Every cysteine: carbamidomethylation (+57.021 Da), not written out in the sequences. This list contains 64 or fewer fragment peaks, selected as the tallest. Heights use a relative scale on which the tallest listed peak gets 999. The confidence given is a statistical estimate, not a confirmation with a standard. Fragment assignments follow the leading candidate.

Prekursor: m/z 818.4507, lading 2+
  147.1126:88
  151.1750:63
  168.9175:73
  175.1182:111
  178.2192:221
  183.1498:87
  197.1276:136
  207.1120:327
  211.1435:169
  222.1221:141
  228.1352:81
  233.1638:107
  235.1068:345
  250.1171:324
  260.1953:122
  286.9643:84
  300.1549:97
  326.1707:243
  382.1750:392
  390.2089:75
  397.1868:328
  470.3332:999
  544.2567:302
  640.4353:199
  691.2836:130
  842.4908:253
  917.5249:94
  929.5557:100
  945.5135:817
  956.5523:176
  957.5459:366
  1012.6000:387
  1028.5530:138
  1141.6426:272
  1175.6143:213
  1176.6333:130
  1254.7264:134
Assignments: y4 (470.3332) | b3 (382.1750) | y10 (1012.6000) | b2 (235.1068) | a2 (207.1120) | y11 (1141.6426) | y8 (842.4908) | y6 (640.4353) | int IP (211.1435) | y12 (1254.7264) | y2 (260.1953) | int IEG (300.1549) | y1 (147.1126) | int IP-CO (183.1498)
Top candidate: SFFIEGISDGIPLLK (0.99)
Modified residues: none
Monoisotopic mass: 1634.8920 Da
Error: -3.1 ppm
Intensity explained: 47%
Backbone bonds with an ion: 9 of 14
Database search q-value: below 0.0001
From protein: Neurobeachin-like protein 1 (NBEAL1, Q6ZS30)
Position in protein: 2313-2327
Organism: Homo sapiens
Residues whose order the peaks leave open: S1-F2, G6-I7, S8-D9, G10-I11, P12-L13

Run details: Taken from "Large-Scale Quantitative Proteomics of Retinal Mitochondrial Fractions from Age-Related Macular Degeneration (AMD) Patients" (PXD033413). Organism: Homo sapiens. Recorded for this sample: material: retinal pigment epithelium, organelle-enriched fraction; clinical group: early AMD (Minnesota Grading System stage 2). Peptides were generated by digestion with trypsin. Spectra from Orbitrap Fusion Lumos.